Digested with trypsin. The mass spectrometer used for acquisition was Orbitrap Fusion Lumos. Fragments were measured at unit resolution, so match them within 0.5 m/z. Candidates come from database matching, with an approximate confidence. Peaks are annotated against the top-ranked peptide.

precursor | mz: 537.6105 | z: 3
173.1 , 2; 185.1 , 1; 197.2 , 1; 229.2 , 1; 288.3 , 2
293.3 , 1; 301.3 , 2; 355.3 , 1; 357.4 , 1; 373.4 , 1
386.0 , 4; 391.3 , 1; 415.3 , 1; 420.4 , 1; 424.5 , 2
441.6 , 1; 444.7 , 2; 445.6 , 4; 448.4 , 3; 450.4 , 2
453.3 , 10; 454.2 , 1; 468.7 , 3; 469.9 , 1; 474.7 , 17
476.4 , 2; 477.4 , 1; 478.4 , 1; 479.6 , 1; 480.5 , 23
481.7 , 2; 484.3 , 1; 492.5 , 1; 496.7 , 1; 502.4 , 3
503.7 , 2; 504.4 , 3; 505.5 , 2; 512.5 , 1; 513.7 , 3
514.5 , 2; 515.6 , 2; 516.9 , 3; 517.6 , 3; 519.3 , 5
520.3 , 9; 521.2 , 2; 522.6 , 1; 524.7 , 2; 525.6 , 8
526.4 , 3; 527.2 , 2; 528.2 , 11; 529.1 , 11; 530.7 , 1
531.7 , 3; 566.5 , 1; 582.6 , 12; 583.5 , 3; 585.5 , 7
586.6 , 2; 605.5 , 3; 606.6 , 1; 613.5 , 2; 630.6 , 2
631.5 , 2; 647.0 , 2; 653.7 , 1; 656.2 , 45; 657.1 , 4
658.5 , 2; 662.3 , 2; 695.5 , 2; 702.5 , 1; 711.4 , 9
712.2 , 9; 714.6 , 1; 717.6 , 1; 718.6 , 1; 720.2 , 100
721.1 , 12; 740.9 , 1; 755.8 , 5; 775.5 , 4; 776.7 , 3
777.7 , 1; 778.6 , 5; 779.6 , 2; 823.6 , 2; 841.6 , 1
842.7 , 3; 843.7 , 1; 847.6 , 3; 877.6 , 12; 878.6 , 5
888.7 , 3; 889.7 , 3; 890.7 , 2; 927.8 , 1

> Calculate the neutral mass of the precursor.
It comes to 1609.810 Da, via (m/z − 1.00728) × 3.

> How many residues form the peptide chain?
14 residues long.

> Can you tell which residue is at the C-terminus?
R, arginine.

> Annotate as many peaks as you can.
585.5 is y5 | 386.0 is y7^2 | 582.6 is y10^2 | 656.2 is y11^2 | 720.2 is y12^2 | 480.5 is y12^3 | 755.8 is y13^2 | 301.3 is b3 | 448.4 is b4 | 474.7 is y12-H2O^3 or y12-NH3^3 | 711.4 is y12-H2O^2 or y12-NH3^2 | 586.6 is y5 M+1

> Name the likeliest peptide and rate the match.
{"TAQFTYEGKPAELR": "99%"}

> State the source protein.
Aconitate hydratase (SELMODRAFT_444572, D8SB74), residues 466 to 479; number of other genes with the same peptide: 1.

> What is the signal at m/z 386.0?
The peak at m/z 386.0 comes from y7^2, that is, the last 7 residues (GKPAELR), charge 2+.

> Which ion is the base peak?
The ion at m/z 720.2 is y12^2, corresponding to the last 12 residues (QFTYEGKPAELR), charge 2+.

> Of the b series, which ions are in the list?
b3 and b4.